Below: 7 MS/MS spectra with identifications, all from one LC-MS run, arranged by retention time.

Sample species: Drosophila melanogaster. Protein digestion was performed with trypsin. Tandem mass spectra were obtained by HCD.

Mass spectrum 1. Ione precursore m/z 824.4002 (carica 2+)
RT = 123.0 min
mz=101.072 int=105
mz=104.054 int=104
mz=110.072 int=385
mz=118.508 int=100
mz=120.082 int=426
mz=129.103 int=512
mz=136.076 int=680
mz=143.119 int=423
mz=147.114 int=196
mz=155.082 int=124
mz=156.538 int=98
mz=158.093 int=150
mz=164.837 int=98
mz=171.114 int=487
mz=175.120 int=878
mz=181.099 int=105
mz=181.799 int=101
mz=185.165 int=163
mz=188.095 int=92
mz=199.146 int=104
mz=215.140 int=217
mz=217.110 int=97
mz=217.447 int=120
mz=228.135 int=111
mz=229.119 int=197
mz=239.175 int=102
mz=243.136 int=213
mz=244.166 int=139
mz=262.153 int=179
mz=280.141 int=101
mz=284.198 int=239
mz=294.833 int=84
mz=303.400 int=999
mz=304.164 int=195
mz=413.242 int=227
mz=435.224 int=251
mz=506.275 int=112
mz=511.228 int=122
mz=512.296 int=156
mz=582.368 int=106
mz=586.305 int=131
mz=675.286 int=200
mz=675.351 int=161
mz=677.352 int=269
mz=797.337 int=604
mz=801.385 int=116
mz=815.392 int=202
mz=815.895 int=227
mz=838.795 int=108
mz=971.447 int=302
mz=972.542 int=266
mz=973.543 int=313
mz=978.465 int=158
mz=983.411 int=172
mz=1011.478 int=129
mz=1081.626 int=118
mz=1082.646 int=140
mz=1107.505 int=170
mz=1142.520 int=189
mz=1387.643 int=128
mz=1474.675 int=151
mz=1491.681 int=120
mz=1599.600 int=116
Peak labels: y1 +R (175.120), y2 +S (262.153), y4 +PF (506.275), y8 (971.447), b2 +AV (171.114), b3 +I (284.198), b4 +E(na) (435.224), b6 +LE (677.352), b9 +NYG (1011.478), b10 +M (1142.520), y1-NH3 (158.093), a2 (143.119), precursor-H2O(2+) (815.392), immonium M (104.054), immonium F (120.082), immonium Y (136.076), precursor-H2O(2+) isotope (815.895)
Candidates, best first: {"AVIELENYGMPFSR and a sodium ion in place of a proton (+21.982 Da), position not fixed by the fragments": "90%"}
Protein's organism: Drosophila melanogaster

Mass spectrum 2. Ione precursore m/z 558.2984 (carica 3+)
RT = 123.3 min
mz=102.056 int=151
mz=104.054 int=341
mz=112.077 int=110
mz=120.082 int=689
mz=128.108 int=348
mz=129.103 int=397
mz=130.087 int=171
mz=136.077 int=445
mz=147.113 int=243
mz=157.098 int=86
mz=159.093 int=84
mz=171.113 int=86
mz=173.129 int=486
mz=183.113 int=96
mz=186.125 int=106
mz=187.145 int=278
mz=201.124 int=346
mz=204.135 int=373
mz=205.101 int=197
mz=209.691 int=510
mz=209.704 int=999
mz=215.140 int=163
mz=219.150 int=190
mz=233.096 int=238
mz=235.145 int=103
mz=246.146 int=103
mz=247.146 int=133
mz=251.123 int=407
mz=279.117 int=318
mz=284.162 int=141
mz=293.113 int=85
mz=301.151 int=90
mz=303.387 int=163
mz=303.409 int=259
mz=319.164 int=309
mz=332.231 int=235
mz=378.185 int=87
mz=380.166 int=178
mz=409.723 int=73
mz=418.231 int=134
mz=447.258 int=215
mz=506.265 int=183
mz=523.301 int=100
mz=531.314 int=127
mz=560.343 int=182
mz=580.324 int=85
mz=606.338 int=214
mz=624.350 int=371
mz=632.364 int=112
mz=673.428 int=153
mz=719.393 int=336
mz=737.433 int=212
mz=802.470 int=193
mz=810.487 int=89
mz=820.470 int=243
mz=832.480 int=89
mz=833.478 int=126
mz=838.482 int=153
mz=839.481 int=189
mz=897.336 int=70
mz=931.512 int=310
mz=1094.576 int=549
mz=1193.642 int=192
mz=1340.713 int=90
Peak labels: y1 +K (147.113), y3 +GK (332.231), y4 +D (447.258), y5 +I (560.343), y6 +L (673.428), y7 +E (802.470), y8 +E (931.512), y9 +Y (1094.576), y10 +V (1193.642), y11 +F (1340.713), b2 +VT (201.124), y1-H2O (129.103), y1-NH3 (130.087), b2-H2O (183.113), a2 (173.129), int. DGK (301.151), int. MFV (378.185), int. TMF (380.166), immonium E (102.056), immonium M (104.054), immonium F (120.082), immonium Y (136.077)
Candidates, best first: {"VTMFVYEELIDGKK at M+1": "95%"}
Elemental formula: C77H122N16O23S; Explained intensity: 40%; Protein's organism: Drosophila melanogaster

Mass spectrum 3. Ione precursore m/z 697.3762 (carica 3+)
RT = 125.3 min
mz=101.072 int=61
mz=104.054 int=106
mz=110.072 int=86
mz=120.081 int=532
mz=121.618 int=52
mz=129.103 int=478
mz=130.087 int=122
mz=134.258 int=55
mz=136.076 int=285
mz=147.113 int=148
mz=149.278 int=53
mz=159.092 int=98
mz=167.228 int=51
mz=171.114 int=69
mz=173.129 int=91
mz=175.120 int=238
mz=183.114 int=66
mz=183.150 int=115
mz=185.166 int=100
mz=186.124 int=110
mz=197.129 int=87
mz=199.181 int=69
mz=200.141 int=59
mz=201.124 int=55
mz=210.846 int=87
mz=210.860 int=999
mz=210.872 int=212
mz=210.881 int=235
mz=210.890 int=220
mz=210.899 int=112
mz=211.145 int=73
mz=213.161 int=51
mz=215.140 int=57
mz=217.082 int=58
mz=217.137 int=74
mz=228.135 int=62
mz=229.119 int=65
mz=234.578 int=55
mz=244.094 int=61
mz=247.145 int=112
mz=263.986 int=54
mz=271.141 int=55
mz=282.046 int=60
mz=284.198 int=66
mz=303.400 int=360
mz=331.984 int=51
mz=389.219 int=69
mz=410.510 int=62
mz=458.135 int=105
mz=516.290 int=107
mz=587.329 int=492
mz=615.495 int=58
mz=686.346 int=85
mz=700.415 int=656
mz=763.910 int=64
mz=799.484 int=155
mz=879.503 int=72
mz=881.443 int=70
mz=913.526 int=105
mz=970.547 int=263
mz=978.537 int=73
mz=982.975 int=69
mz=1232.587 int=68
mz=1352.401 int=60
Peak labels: y1 +R (175.120), y4 +NIN (516.290), y5 +A (587.329), y6 +L (700.415), y7 +V (799.484), y8 +N (913.526), y9 +G (970.547), b2 +QD (244.094), a1 (101.072), int. GNV (271.141), int. VLA (284.198), immonium F (120.081)
Candidates, best first: {"QDEGFKNVSLGNVLANINR at M+2": "85%", "anything else": "15%"}
Elemental formula: C89H146N28O30; Explained intensity: 31%

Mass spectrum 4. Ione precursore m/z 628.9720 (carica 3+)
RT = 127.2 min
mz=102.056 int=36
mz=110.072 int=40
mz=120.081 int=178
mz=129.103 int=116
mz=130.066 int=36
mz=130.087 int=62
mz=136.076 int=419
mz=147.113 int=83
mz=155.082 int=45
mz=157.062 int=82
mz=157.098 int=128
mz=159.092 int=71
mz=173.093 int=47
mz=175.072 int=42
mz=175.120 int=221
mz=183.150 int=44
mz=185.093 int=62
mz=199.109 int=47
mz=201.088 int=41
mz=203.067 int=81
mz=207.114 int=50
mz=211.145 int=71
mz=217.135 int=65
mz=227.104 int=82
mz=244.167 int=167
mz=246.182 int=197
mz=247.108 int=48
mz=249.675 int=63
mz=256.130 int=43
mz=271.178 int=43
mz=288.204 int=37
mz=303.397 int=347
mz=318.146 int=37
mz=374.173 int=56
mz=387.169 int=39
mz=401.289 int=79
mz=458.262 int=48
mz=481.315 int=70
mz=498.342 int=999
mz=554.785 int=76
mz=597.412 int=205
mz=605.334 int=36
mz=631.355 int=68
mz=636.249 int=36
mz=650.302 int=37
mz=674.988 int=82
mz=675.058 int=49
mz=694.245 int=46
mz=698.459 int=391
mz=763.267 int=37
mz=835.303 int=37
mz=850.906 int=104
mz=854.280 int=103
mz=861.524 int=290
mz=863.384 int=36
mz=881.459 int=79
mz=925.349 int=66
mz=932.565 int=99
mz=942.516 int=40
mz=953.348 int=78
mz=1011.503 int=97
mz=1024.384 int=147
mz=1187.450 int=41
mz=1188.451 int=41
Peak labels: y1 +R (175.120), y2 +I (288.204), y3 +L (401.289), y4 +P (498.342), y4(2+) (249.675), y5 +V (597.412), y6 +T (698.459), y7 +Y (861.524), y8 +A (932.565), y14(2+) (850.906), b2 +SP (185.093), b6 (694.245), b7 +C(cam) (854.280), b8 +V (953.348), b9 +A (1024.384), b10 +Y (1187.450), y2-NH3 (271.178), y4-NH3 (481.315), a2 (157.098), a8 (925.349), int. PG (155.082), int. PL-CO (183.150), int. PL (211.145), immonium Y (136.076), immonium W (159.092), b10 isotope (1188.451)
Candidates, best first: {"SPGWDEC(cam)VAYTVPLIR, carrying a sodium ion in place of a proton (+21.982 Da) at an undetermined site": "90%"}
Protein's organism: Drosophila melanogaster

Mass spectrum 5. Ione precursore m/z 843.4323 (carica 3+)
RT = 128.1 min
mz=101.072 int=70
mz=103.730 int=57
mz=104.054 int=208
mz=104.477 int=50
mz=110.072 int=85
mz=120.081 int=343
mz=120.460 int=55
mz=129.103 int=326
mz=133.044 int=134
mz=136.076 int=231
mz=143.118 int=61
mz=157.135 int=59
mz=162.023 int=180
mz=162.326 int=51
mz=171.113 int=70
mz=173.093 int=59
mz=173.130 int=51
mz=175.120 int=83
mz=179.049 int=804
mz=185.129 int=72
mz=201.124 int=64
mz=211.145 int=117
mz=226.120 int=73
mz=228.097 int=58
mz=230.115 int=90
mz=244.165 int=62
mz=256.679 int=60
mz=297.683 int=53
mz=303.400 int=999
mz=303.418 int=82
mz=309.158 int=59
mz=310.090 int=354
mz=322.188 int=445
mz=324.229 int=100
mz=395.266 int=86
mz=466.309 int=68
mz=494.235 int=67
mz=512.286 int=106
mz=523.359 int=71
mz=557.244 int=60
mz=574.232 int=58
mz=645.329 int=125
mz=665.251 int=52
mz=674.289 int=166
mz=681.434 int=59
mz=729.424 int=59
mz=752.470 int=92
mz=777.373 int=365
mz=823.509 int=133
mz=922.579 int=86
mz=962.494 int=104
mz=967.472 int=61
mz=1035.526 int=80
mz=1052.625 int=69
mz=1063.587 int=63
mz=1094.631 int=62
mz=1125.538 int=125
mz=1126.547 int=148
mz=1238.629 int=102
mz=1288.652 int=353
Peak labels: y1 +R (175.120), y2 +F (322.188), y4 +GD (494.235), y6 +PW (777.373), y8 +GK (962.494), y11 +PTQ (1288.652), b10 (1125.538), b11 +I (1238.629), b2-H2O (226.120), int. PTQGK (512.286), immonium Q (101.072), immonium M (104.054), immonium F (120.081), immonium Y (136.076), b10 isotope (1126.547)
Candidates, best first: {"KDFYQGVMGVIPTQGKPWGDFR at M+2": "90%"}
Elemental formula: C117H172N30O31S; Explained intensity: 33%; Protein's organism: Drosophila melanogaster

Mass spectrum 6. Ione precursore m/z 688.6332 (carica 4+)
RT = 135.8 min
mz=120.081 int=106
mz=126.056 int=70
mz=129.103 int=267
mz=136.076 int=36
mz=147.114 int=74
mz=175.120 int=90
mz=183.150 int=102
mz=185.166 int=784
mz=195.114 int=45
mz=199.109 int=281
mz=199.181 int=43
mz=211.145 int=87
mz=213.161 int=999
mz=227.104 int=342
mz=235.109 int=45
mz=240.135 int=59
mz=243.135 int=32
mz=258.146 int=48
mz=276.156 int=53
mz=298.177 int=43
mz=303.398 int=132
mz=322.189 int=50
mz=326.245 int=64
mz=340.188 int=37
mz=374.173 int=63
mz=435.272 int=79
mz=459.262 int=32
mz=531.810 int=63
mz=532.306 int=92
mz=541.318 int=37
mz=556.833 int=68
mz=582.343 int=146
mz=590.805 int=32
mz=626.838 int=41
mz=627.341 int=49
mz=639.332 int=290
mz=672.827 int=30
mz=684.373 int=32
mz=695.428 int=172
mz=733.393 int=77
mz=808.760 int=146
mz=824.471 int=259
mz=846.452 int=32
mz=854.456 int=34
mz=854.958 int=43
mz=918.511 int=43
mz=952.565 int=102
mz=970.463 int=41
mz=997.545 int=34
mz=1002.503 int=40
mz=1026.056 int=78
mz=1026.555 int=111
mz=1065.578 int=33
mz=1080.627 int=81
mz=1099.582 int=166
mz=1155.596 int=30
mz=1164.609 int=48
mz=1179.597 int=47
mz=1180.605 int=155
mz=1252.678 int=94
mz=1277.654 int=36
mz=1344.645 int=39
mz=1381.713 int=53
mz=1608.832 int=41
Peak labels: y1 +R (175.120), y2 +F (322.189), y3 +L (435.272), y4 +F (582.343), y5 +L (695.428), y6 +E (824.471), y7 +K (952.565), y8 +Q (1080.627), y10 +GD (1252.678), y10(2+) (626.838), y11 +E (1381.713), y13 +NL (1608.832), y14(2+) +V (854.456), y15(2+) +K (918.511), y17(2+) +GT (997.545), y18(2+) +G (1026.056), y18(3+) (684.373), y19(2+) +F (1099.582), y19(3+) (733.393), y21(3+) +PE (808.760), y22(3+) +L (846.452), b2 +VL (213.161), b3 +L (326.245), y8-H2O(2+) (531.810), y8-NH3(2+) (532.306), y20-NH3(2+) (1155.596), a2 (185.166), int. LP-CO (183.150), int. PE-CO (199.109), int. LP (211.145), int. PE (227.104), int. KE-H2O (240.135), int. LE (243.135), int. KE (258.146), int. LPE (340.188), int. PEF (374.173), immonium F (120.081), y10(2+) isotope (627.341), y14(2+) isotope (854.958), y18(2+) isotope (1026.555)
Candidates, best first: {"VLLPEFGGTKVNLEGDQKELFLFR at M+2": "99%"}
Elemental formula: C128H201N31O36; Explained intensity: 75%; Protein's organism: Drosophila melanogaster

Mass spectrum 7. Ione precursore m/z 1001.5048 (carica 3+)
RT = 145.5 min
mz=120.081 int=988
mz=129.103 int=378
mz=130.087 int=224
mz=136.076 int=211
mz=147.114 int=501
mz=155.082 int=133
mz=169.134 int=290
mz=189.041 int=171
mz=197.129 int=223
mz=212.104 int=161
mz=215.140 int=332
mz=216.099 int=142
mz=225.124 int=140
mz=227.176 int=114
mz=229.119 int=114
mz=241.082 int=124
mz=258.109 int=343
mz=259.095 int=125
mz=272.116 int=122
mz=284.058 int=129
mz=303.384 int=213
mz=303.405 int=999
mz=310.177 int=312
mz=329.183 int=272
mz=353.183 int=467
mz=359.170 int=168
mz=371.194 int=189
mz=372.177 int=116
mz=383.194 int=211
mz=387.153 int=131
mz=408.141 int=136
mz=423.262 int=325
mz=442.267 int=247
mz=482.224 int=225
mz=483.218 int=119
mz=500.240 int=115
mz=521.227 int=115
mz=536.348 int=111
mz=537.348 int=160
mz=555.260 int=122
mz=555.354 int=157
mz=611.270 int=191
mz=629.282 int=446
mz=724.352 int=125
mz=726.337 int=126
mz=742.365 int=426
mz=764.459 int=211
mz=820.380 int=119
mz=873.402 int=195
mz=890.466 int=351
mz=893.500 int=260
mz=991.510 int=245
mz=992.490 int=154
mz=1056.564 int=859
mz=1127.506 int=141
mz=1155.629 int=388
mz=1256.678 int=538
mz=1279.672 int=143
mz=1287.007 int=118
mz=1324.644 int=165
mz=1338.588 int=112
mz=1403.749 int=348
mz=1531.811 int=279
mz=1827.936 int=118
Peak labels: y1 +K (147.114), y2 +Y (310.177), y3 +L (423.262), y4 +I (536.348), y6 +DL (764.459), y7 +E (893.500), y8 +Y (1056.564), y9 +V (1155.629), y10 +T (1256.678), y11 +F (1403.749), y13 +GA (1531.811), b3 +EIQ (371.194), b4 +E (500.240), b5 +E (629.282), b6 +I (742.365), b7 +M (873.402), y1-H2O (129.103), y1-NH3 (130.087), b2-H2O (225.124), b3-H2O (353.183), b4-H2O (482.224), b5-H2O (611.270), b6-H2O (724.352), b10-H2O (1127.506), a2 (215.140), int. GP (155.082), int. PV-CO (169.134), int. PV (197.129), int. TN (216.099), int. LI (227.176), int. VE (229.119), int. EE-H2O (241.082), int. QE (258.109), int. EE (259.095), int. EEI (372.177), int. GPVE (383.194), int. QEE (387.153), int. YED (408.141), int. YEDL (521.227), immonium F (120.081), immonium Y (136.076), y4 isotope (537.348)
Candidates, best first: {"EIQEEIMTNGPVEGAFTVYEDLILYK at M+1": "98%"}
Elemental formula: C136H209N29O45S; Explained intensity: 72%; Protein's organism: Drosophila melanogaster